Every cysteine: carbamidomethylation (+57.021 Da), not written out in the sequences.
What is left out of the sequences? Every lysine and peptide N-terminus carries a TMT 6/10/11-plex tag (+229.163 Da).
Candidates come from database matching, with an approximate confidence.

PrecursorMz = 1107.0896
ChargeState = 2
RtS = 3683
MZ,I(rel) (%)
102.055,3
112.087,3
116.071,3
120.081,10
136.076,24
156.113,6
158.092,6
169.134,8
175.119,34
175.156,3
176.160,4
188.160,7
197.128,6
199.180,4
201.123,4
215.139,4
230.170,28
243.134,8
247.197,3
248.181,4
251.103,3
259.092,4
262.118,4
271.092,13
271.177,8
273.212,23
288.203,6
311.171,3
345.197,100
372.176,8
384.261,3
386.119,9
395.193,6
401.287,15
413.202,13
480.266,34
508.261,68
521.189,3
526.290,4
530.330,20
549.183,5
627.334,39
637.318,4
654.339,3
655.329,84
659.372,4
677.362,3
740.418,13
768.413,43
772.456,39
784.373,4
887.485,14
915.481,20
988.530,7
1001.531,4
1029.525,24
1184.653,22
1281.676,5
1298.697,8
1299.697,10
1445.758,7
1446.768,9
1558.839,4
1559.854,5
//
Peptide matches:
* DYFLFNPVTDIEEIIR (prob. 99%)
Formula: C101[13C]4H158N21[15N]O30 | Precursor mass error: +1.3 ppm | Explained intensity: 88% | Bond coverage: 14 of 15 | From protein: Mitochondrial adenyl nucleotide antiporter SLC25A24 (Slc25a24, Q8BMD8) | Protein's organism: Mus musculus
Labelled peaks: b1 (345.197), b3 (655.329), b2 (508.261), b4 (768.413), y6 (772.456), a3 (627.334), y1 (175.119), a2 (480.266), whole tag (230.170), b6 (1029.525), Imm-Y (136.076), y10 (1184.653), y4 (530.330), b5 (915.481), y3 (401.287), y7 (887.485), internal-PVTD (413.202), a4 (740.418), y11 M+1 (1299.697), Imm-F (120.081), y12 M+1 (1446.768), y11 (1298.697), internal-IEE (372.176), internal-PV-28 (169.134), internal-IE (243.134), y2-17 (271.177), y8 (988.530), y12 (1445.758), y1-17 (158.092), internal-PV (197.128), y2 (288.203), y11-17 (1281.676), y13 M+1 (1559.854), y13 (1558.839), internal-FN (262.118), b3-18 (637.318), internal-IE-28 (215.139), internal-PVTDI (526.290), y5 (659.372), a6 (1001.531), internal-VT (201.123), internal-EE (259.092), Imm-E (102.055), internal-NPV (311.171), Imm-R-17 (112.087), y3-17 (384.261)

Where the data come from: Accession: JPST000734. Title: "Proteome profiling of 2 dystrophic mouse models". Sample from Mus musculus. Protease: trypsin. How were the spectra acquired? On Q Exactive, using HCD.